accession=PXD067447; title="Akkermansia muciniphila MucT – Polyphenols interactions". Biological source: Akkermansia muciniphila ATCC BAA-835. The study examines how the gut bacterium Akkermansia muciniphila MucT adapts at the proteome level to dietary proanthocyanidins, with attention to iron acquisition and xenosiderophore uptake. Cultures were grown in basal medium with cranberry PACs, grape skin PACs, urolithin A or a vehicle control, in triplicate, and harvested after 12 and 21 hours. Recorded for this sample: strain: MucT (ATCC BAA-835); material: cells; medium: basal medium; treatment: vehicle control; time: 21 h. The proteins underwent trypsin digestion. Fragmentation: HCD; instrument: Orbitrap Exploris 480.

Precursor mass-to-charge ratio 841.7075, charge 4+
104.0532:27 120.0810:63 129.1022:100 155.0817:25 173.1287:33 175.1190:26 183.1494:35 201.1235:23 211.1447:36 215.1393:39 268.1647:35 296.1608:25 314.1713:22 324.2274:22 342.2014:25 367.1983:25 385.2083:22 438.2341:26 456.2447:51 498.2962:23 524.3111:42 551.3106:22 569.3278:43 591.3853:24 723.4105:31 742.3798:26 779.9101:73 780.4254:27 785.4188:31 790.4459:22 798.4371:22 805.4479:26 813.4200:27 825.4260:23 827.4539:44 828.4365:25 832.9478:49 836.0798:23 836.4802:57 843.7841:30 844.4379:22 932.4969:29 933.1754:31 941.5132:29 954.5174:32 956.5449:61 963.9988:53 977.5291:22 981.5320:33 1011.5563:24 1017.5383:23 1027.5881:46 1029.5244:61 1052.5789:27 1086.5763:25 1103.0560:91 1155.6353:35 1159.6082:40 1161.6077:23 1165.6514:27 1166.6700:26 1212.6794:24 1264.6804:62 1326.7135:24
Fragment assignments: 981.5320 [y9], 1052.5789 [y10 +A], 1165.6514 [y11 +I], 963.9988 [y18^2], 1029.5244 [y19^2 +M], 1103.0560 [y20^2 +F], 1159.6082 [y21^2 +I], 1264.6804 [y23^2 +PL], 932.4969 [y26^3 +PGL], 1017.5383 [y29^3 +AAL], 314.1713 [b3 +ELA], 385.2083 [b4 +A], 456.2447 [b5 +A], 569.3278 [b6 +L], 723.4105 [b8 +PG], 836.4802 [b9 +L], 129.1022 [y1-H2O], 832.9478 [y16-H2O^2], 296.1608 [b3-H2O], 367.1983 [b4-H2O], 438.2341 [b5-H2O], 551.3106 [b6-H2O], 215.1393 [a2], 155.0817 [int. PG], 173.1287 [int. TV-CO], 183.1494 [int. LP-CO], 201.1235 [int. TV], 211.1447 [int. LP], 268.1647 [int. LPG], 324.2274 [int. LPL], 591.3853 [int. PGLPLI], 104.0532 [imm M], 120.0810 [imm F]
Peptide call: ELAAALPGLPLIFMDECLTTVIAQEKLHAAGK
Posterior probability: 90%
Mass error: +0.8 ppm
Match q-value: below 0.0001
Protein: Putative pre-16S rRNA nuclease (Amuc_1191, B2URD1)
Protein's organism: Akkermansia muciniphila